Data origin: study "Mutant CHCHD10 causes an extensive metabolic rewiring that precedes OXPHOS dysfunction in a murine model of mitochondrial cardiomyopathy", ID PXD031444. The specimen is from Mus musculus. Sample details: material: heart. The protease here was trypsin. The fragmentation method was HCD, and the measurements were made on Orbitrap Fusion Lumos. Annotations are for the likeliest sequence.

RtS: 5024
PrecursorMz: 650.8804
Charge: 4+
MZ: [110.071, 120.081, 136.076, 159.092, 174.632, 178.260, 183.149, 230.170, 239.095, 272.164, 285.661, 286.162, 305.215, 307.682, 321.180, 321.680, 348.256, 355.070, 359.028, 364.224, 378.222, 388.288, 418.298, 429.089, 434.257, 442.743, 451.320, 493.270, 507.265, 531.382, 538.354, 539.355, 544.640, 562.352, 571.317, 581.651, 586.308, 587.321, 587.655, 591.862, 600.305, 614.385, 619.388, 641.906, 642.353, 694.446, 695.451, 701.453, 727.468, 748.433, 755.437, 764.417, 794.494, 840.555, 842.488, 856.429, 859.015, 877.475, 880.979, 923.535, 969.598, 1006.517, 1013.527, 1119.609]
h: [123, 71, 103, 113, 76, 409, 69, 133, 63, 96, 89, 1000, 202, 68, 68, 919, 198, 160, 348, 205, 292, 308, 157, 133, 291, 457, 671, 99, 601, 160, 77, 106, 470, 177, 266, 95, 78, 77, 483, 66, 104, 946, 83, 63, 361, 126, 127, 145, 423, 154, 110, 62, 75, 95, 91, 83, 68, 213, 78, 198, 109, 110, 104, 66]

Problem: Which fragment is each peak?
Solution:
y(1) +K[TMTpro]	451.320
y(2) +Y	614.385
y(3) +I	727.468
y(4) +L	840.555
y(5) +E	969.598
y(6) 2+ +K[TMTpro]	701.453
y(7) 2+ +W	794.494
y(8) 2+ +E	859.015
y(9) 2+ +E	923.535
b(1) +[TMTpro]-E	434.257
b(2) +H	571.317
b(2) 2+	286.162
b(3) +A	642.353
b(3) 2+	321.680
b(4) +I	755.437
b(4) 2+	378.222
b(5) 2+ +E	442.743
b(6) +E	1013.527
b(6) 2+	507.265
b(7) 2+ +W	600.305
b(8) 3+ +K[TMTpro]	544.640
b(9) 2+ +E	880.979
b(9) 3+	587.655
int K[TMTpro]E	562.352
int WK[TMTpro]	619.388
int EWK[TMTpro]	748.433
int EEWK[TMTpro]	877.475
imm. H	110.071
imm. Y	136.076
imm. W	159.092
intact tag	305.215

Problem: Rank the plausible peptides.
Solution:
* [TMTpro]-EHAIEEWK[TMTpro]ELIYK[TMTpro] - very strong

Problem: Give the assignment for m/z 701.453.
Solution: The m/z 701.453 peak is y(6) 2+, meaning the last 6 residues (KELIYK), charge 2+.

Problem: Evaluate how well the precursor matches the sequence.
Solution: Error in ppm: +3.6 (calculated m/z 650.8781).

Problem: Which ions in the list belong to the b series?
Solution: b1, b2, b3, b4, b5, b6, b7, b8 and b9.